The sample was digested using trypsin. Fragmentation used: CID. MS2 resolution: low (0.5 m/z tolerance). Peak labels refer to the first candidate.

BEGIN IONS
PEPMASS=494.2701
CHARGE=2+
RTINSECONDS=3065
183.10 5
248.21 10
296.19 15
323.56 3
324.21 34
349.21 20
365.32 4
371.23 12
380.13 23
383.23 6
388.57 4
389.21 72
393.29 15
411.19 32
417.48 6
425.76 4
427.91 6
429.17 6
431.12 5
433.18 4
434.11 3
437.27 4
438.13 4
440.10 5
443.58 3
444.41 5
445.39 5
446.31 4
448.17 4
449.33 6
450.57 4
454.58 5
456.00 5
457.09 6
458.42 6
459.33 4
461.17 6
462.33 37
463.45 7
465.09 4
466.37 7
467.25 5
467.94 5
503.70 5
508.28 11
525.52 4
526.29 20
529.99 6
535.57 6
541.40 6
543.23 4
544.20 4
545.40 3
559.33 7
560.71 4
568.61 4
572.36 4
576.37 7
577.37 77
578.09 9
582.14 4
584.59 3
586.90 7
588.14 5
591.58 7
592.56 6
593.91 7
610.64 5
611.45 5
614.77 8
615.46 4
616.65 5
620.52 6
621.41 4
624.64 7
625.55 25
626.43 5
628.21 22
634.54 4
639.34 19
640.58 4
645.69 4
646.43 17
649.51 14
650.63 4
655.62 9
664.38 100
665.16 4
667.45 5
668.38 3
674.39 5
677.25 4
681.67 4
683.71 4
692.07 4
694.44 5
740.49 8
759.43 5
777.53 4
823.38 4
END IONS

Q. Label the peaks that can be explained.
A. [(183.10, "a2"), (248.21, "y2"), (296.19, "a3"), (324.21, "b3"), (349.21, "y3"), (389.21, "y7²⁺"), (393.29, "b4-H2O"), (411.19, "b4"), (462.33, "y4"), (463.45, "y4 M+1"), (508.28, "b5-H2O"), (526.29, "b5"), (559.33, "y5-H2O"), (577.37, "y5"), (639.34, "b6"), (646.43, "y6-H2O"), (664.38, "y6"), (740.49, "b7"), (759.43, "y7-H2O"), (777.53, "y7")]

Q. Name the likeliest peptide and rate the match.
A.
1. (pyro)-QVLSDLTTK, probability 99%